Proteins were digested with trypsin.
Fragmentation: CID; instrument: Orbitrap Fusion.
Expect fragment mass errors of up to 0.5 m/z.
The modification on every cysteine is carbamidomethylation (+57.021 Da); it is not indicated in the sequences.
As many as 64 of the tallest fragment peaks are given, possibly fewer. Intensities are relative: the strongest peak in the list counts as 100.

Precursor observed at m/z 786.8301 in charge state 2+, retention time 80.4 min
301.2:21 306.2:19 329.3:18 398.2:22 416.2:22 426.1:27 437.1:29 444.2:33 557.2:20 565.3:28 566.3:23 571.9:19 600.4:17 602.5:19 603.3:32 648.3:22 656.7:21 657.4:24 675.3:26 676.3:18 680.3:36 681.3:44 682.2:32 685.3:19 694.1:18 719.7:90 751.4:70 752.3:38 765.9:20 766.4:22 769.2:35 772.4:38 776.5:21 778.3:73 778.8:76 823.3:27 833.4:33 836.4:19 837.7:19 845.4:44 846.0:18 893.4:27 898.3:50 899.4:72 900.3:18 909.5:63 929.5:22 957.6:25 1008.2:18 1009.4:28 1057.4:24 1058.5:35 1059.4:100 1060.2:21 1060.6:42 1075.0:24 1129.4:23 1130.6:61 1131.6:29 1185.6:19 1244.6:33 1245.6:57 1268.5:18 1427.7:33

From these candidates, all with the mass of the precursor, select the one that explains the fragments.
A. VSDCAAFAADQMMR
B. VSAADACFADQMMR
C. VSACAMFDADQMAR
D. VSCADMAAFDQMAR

The answer is B, VSAADACFADQMMR.

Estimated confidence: 99%
Matched peaks: 751.4 is y6 | 898.3 is y7 | 752.3 is y6 isotope | 680.3 is y5 | 1058.5 is y8 | 444.2 is b5 | 1244.6 is y10 | 565.3 is y4 | 893.4 is b9 | 675.3 is b7 | 1129.4 is y9 | 416.2 is a5 | 301.2 is a4 | 306.2 is y2 | 329.3 is b4